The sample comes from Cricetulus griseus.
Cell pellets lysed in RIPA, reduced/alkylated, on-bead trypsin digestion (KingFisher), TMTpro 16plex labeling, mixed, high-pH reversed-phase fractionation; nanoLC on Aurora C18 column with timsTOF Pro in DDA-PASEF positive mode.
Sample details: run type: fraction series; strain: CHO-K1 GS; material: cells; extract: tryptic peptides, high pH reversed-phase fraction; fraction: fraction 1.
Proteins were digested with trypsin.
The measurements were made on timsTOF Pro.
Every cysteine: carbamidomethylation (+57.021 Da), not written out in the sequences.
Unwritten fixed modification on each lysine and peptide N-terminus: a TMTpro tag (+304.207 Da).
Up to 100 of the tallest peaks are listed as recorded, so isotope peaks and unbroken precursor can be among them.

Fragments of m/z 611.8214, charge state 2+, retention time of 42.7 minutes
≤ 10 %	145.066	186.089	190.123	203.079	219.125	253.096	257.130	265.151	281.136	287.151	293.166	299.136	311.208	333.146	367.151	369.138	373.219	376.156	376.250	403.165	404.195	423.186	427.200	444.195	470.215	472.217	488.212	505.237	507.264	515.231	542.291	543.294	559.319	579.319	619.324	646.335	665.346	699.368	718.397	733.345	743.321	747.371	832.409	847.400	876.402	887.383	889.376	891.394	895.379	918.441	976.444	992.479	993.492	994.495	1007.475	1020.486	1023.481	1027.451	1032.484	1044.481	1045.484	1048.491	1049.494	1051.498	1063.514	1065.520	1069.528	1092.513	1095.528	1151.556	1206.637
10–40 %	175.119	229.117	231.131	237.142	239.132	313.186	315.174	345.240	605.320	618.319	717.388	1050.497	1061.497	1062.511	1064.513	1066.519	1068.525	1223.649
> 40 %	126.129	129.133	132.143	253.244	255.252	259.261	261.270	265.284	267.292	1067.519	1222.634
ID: ANDITNDR - high, 85%; alternatively something unlisted - very low, 15%
Modifications: only the fixed ones
Chemical formula: C43[13C]7H84N14[15N]2O19
Error: +0.7 ppm
Share of listed intensity explained: 24%
Bond coverage: 6 of 7
Ions assigned:
129.133	tag reporter
132.143	tag reporter
126.129	tag reporter
1222.634	precursor
175.119	y1
618.319	y5
605.320	b3
505.237	y4
733.345	y6
404.195	y3
847.400	y7
376.250	b1
488.212	y4-NH3
619.324	y5+i